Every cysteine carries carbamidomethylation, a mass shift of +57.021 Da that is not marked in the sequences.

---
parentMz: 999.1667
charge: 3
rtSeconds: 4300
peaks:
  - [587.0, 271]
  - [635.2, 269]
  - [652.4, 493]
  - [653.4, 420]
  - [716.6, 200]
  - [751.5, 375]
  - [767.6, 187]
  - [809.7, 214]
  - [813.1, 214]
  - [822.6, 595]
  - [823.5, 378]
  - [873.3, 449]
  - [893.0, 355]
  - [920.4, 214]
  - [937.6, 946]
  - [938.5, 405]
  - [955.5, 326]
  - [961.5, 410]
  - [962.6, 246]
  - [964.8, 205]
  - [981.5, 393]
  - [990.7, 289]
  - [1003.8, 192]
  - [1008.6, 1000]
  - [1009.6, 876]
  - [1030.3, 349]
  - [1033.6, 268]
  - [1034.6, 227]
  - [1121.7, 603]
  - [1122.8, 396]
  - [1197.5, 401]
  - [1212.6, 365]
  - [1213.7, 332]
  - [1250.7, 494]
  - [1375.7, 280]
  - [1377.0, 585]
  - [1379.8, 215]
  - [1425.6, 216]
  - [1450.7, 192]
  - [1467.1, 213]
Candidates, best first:
- DKPFDLVFHGGSGSTAQ[Deamidated]EIADAVSYGVVK, probability 80%
Fragment ions:
652.4 → y6
751.5 → y7
767.6 → y15-H2O^2+
822.6 → y8
823.5 → y8 iso1
873.3 → b17^2+
937.6 → y9
938.5 → y9 iso1
990.7 → y10-H2O
1008.6 → y10
1030.3 → b20^2+
1121.7 → y11
1122.8 → y11 iso1
1197.5 → y24^2+
1250.7 → y12
1375.7 → b27^2+
1377.0 → y27^2+
1379.8 → y13
1425.6 → b28^2+
1450.7 → y14

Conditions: Source species: Cutibacterium granulosum DSM 20700. enzyme=trypsin. Mass spectrometer: Orbitrap Fusion Lumos. Fragmentation method: CID. MS2 resolution: low (0.5 m/z tolerance).